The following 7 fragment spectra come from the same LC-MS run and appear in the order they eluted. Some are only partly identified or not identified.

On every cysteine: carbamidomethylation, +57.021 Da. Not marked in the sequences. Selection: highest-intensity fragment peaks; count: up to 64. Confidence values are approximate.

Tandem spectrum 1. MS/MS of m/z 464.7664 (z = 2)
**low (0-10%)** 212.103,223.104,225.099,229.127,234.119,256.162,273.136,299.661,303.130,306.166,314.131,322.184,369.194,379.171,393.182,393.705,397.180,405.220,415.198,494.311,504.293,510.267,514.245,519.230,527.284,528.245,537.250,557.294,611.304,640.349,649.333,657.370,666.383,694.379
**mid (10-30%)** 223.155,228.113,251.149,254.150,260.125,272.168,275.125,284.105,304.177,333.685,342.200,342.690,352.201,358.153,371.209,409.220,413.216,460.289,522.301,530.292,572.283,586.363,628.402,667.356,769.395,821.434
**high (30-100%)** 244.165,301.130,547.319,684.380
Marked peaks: {"y2 +PK": 244.165, "y6": 628.402, "b2 +YH": 301.130, "b5 +LTG": 572.283, "b6-H2O": 667.356, "a2": 273.136}
Leading candidate: YHLTGLPK
Confidence in the match: long shot
Probable co-eluting peptide: GTLLALHHSATLR (3+), giving y4 460.289, y5 547.319, y6 684.380, y7 821.434

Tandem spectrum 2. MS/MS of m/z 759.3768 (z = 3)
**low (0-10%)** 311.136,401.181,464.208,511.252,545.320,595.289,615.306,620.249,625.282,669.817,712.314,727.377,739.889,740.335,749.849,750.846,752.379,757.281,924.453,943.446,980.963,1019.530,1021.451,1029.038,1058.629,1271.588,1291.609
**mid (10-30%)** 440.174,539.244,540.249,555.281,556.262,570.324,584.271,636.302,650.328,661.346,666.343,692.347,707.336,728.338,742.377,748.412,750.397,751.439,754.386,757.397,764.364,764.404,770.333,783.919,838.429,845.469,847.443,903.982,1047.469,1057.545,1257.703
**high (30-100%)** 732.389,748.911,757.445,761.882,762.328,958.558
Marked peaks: no assignments
Leading candidate: unidentified

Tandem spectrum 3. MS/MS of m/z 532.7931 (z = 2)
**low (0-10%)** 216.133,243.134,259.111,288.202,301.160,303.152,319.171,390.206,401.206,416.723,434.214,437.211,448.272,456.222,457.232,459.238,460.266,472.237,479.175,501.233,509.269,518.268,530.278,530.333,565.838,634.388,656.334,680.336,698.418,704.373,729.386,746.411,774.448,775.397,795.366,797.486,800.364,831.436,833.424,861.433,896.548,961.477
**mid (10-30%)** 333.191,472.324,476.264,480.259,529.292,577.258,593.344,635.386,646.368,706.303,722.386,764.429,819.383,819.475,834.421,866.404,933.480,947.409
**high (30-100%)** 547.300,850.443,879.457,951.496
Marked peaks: {"y2 +WK": 333.191, "y3 +F": 480.259, "y4 +L": 593.344, "y5 +E": 722.386, "y6 +Q": 850.443, "y7 +T": 951.496, "b4": 472.237, "y5-H2O": 704.373, "y6-NH3": 833.424, "y6-H2O^2": 416.723, "y7-H2O": 933.480}
Leading candidate: ITQELFWK
Confidence in the match: near certain
Matched intensity: 25%
Probable co-eluting peptide: AIDEYAILR (2+), giving y2 288.202, y4 472.324, y5 635.386, y6 764.429, y7 879.457

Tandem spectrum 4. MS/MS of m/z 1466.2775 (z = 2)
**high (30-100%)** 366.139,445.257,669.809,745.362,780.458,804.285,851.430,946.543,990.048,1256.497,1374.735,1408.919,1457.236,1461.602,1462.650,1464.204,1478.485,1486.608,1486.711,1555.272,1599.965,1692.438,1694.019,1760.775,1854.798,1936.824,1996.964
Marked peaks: no assignments
Leading candidate: not identified

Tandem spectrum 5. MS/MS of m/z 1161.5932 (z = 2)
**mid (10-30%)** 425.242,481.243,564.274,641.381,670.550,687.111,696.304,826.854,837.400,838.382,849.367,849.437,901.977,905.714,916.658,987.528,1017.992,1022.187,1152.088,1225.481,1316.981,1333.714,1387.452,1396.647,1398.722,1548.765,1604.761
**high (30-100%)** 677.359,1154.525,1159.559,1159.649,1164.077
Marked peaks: no assignments
Leading candidate: unknown

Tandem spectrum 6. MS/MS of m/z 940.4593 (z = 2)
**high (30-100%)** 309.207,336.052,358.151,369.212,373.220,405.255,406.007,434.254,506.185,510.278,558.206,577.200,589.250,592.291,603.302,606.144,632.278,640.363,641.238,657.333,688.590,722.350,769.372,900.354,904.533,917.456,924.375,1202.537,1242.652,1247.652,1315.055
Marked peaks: no assignments
Leading candidate: unassigned

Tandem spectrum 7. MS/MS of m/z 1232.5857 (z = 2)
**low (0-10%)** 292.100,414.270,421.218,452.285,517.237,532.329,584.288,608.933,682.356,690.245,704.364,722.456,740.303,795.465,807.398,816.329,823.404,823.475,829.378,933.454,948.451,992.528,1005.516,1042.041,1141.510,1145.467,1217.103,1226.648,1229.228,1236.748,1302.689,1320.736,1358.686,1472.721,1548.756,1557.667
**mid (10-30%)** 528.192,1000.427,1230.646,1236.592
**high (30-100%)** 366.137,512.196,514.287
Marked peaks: no assignments
Leading candidate: no reliable match

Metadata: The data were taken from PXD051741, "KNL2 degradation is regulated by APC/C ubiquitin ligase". Taxonomy: Arabidopsis thaliana. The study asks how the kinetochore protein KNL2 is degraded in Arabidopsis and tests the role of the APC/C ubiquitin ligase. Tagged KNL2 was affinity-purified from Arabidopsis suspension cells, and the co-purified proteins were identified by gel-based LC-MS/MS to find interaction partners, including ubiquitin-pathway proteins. Proteolysis was carried out with trypsin. The measurements were made on maXis.